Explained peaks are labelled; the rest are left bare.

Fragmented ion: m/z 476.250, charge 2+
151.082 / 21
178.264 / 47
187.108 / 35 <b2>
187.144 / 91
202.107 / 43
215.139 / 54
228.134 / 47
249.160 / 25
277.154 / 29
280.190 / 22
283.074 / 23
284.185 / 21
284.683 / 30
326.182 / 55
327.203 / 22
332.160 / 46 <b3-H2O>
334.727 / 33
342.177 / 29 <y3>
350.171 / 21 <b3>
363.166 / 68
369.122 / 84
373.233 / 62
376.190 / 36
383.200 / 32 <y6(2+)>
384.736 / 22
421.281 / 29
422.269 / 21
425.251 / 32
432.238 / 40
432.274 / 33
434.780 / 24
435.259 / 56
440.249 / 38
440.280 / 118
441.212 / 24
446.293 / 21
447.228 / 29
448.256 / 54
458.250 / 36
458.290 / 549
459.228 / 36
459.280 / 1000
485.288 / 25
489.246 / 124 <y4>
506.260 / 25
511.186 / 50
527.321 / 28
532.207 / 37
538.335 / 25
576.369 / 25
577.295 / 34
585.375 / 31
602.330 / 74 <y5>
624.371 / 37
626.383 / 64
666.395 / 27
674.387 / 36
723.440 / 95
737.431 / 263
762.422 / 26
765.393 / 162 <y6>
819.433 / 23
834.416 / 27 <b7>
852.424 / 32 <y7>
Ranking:
1) VSYLFSHV (confidence 0.90)
Modified residues: none
Share of listed intensity explained: 13%
Bond coverage: 6 of 7
Neutral mass: 950.485 Da
Order taken from the database: S6-H7
Likely co-fragmented peptide: TIAQLVHAV [z=2] - 215.139 b2, 326.182 y3, 425.251 y4, 527.321 b5, 538.335 y5, 626.383 b6, 666.395 y6, 737.431 y7

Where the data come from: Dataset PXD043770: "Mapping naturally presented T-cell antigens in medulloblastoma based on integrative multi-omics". Source species: Homo sapiens. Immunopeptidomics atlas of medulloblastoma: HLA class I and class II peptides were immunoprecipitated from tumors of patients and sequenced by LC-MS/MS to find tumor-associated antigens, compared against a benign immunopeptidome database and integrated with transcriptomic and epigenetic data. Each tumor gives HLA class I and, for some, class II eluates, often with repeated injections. Sample conditions: material: brain tumor tissue; clinical group: medulloblastoma; extract: HLA class I immunoprecipitation (W6/32). The peptides were measured without protease digestion. Fragmentation: CID; instrument: Orbitrap Fusion Lumos.